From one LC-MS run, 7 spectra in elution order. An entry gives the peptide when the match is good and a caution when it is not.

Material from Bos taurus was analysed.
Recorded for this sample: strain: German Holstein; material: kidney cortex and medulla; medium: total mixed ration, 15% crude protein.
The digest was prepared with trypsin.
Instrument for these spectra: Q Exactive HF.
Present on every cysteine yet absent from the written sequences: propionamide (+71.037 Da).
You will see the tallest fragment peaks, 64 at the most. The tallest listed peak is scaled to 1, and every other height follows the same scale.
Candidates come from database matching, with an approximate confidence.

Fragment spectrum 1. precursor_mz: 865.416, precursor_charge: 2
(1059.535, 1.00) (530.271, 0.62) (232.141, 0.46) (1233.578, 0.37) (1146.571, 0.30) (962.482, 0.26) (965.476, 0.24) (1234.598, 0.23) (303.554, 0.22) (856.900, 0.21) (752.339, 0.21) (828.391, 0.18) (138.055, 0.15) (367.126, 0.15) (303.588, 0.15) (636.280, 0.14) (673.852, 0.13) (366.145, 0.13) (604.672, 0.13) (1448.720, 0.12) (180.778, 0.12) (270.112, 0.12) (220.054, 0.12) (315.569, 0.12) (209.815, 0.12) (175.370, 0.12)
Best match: NGPDLSSPPLGPHGGN(deam)GR
Confidence in the match: 0.90
Molecular formula: C72H112N24O26; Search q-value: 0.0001; From protein: Cubilin (CUBN, F1MKV7); Residues: 2154-2171; Species: Bos taurus; Precursor neutral mass: 1728.817 Da
Marked peaks:
- y2+, 232.141
- b4-H2O+, 366.145
- b4-NH3+, 367.126
- y11++, 530.271
- y14++, 673.852
- y8+, 752.339
- precursor-NH3++, 856.900
- y10+, 962.482
- y11+, 1059.535
- y12+, 1146.571

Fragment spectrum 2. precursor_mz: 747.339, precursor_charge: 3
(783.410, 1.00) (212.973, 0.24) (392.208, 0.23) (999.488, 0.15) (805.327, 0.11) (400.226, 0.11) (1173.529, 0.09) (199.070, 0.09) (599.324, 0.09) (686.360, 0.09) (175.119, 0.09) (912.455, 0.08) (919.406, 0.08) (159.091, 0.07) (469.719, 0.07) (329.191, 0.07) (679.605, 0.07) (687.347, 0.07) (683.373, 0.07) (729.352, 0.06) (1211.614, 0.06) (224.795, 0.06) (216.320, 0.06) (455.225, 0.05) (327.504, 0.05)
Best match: QTFESETLECSEPSAQAGPR isolated at M+2
Confidence in the match: 0.90
Molecular formula: C92H144N26O37S; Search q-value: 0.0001; From protein: Dedicator of cytokinesis 8 (DOCK8, E1BNA6); Residues: 191-210; Species: Bos taurus; Precursor neutral mass: 2238.995 Da (M+2 peak)
Marked peaks:
- y1+, 175.119
- y3+, 329.191
- y8++, 392.208
- y4+, 400.226
- internal PSAQA, 455.225
- y6+, 599.324
- y7+, 686.360
- y8+, 783.410
- b7-H2O+, 805.327
- y9+, 912.455
- b8-NH3+, 919.406
- y10+, 999.488
- y11+, 1173.529

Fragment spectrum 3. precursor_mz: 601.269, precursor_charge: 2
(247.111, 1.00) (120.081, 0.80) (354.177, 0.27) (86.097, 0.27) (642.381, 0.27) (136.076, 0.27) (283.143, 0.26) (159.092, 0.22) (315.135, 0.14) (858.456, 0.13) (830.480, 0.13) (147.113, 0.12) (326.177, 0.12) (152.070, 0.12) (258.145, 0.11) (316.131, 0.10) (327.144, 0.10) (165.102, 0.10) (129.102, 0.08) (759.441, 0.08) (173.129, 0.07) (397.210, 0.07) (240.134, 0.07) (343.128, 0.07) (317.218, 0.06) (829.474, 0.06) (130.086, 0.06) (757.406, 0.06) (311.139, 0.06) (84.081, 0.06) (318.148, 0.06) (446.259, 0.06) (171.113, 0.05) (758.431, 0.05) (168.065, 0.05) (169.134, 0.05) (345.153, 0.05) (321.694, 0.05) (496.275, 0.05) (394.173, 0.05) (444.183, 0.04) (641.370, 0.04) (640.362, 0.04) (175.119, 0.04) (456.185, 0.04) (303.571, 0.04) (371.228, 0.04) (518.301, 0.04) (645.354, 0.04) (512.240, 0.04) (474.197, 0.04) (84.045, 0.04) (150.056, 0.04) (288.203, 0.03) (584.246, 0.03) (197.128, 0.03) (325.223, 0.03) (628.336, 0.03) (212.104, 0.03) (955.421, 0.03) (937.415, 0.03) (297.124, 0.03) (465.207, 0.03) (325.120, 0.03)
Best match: GTWEQPGGAAPM
Confidence in the match: 0.80
Precursor neutral mass: 1200.523 Da
Marked peaks:
- E-H2O immonium, 84.045
- y1+, 150.056
- W immonium, 159.092
- internal PGG, 212.104
- internal AAP, 240.134
- y2+, 247.111
- y3+, 318.148
- b3-H2O+, 327.144
- b3+, 345.153
- internal PGGAA, 354.177
- internal WEQ, 444.183
- b4-H2O+, 456.185
- b4+, 474.197
- b5-H2O+, 584.246
- b10-H2O+, 937.415
- b10+, 955.421

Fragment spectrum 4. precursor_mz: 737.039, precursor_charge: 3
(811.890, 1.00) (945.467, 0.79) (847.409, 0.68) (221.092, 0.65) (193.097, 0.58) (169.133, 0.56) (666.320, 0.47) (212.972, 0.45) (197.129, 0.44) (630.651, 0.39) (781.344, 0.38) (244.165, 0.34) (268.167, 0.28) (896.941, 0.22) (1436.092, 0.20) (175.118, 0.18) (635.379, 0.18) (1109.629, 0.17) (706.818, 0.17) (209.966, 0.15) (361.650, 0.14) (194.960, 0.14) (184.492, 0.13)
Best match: GYVPVAPICTDKIN(deam)AADYAR
Confidence in the match: 0.90
Molecular formula: C98H153N25O31S; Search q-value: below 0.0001; From protein: Putative protein-lysine deacylase ABHD14B (ABHD14B, A7YY28); Residues: 130-149; Species: Bos taurus; Precursor neutral mass: 2208.095 Da
Marked peaks:
- internal VP-CO, 169.133
- y1+, 175.118
- a2+, 193.097
- internal VP, 197.129
- b2+, 221.092
- y17+++, 630.651
- y6+, 666.320
- y12++, 706.818
- y7+, 781.344
- y14++, 811.890
- y15++, 847.409
- y16++, 896.941
- y17++, 945.467

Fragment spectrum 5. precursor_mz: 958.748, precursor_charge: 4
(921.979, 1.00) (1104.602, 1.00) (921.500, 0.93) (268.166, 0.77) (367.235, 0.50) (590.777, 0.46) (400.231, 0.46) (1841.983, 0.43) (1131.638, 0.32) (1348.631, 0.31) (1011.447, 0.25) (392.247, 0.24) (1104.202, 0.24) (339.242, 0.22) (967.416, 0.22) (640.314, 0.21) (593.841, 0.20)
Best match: INNAHTIGCNAVSWAPAVVPGSLIDQPSGQKPNYIK isolated at M+1
Confidence in the match: 0.60
Precursor neutral mass: 3830.963 Da (M+1 peak)
Marked peaks:
- internal PAV, 268.166
- internal PAVV, 367.235
- b11++, 590.777
- b12++, 640.314
- y17++, 921.500
- y21++, 1104.602
- y10+, 1131.638
- b13-H2O+, 1348.631
- y17+, 1841.983

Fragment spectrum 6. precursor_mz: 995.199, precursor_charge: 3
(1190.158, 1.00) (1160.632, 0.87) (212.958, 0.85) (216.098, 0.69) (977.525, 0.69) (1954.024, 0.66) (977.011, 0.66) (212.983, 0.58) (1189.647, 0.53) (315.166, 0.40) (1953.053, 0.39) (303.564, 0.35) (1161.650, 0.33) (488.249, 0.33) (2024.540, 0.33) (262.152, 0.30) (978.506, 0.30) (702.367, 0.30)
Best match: SQVTSTPISKPPAPLETSPTFLTIPESR isolated at M+2
Confidence in the match: 0.90
Molecular formula: C133H217N33O44; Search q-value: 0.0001; From protein: KN motif and ankyrin repeat domains 1 (KANK1, F1N1B8); Residues: 111-138; Species: Bos taurus; Precursor neutral mass: 2982.575 Da (M+2 peak)
Marked peaks:
- b2+, 216.098
- y2+, 262.152
- b3+, 315.166
- y4+, 488.249
- y6+, 702.367
- y18++, 977.011
- y10+, 1160.632
- y22++, 1189.647
- y22++ M+1, 1190.158
- y18+, 1953.053

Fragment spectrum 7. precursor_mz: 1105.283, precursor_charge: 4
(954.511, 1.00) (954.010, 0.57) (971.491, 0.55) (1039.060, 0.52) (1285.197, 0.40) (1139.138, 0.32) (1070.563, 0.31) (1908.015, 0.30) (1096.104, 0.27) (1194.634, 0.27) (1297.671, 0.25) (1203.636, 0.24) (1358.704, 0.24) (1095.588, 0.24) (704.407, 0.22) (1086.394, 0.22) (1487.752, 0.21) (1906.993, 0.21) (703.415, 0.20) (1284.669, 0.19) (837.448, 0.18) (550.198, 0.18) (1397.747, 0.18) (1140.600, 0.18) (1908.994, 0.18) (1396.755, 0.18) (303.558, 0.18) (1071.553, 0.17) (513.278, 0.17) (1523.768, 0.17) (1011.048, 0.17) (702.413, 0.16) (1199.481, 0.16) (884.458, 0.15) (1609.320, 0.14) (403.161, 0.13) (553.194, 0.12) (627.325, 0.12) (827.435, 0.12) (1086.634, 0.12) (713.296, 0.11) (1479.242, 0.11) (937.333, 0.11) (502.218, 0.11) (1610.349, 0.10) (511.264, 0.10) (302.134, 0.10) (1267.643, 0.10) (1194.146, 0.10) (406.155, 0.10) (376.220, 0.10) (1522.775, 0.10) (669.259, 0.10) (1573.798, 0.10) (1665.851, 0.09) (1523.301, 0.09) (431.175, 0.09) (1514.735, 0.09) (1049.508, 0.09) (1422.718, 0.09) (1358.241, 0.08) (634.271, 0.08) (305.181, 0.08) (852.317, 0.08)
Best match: SWEM(ox)FEEMIATAEEFYQ(deam)SLGIPYHIVNIVSGSLNHAASK isolated at M+2
Confidence in the match: 0.60
Could also be: SWEM(ox)FEEMIATAEEFYQSLGIPYHIVNIVSGSLNHAASK isolated at M+3, 0.25
From protein: Serine--tRNA ligase, cytoplasmic (SARS1, Q9GMB8); Residues: 337-375; Species: Bos taurus; Precursor neutral mass: 4417.103 Da (M+2 peak)
Marked peaks for the first candidate:
- internal TAE, 302.134
- y3+, 305.181
- y4+, 376.220
- b3+, 403.161
- internal TAEE, 431.175
- internal IPYH, 511.264
- y5+, 513.278
- b4+, 550.198
- internal EM(ox)FE, 553.194
- y6+, 627.325
- y8+, 827.435
- y9+, 884.458
- b7-H2O+, 937.333
- y18++, 954.010
- y18++ M+1, 954.511
- y10+, 971.491
- y20++, 1039.060
- y11+, 1070.563
- b8+, 1086.394
- y21++, 1095.588
- y22++, 1139.138
- y23-H2O++, 1194.634
- b9+, 1199.481
- y23++, 1203.636
- y24++, 1285.197
- y13+, 1297.671
- y25++, 1358.704
- y14+, 1396.755
- y14+ M+1, 1397.747
- y27-NH3++, 1479.242
- y27++, 1487.752
- y28-NH3++, 1514.735
- y29++, 1573.798
- y30++, 1609.320
- y31++, 1665.851
- y18+, 1906.993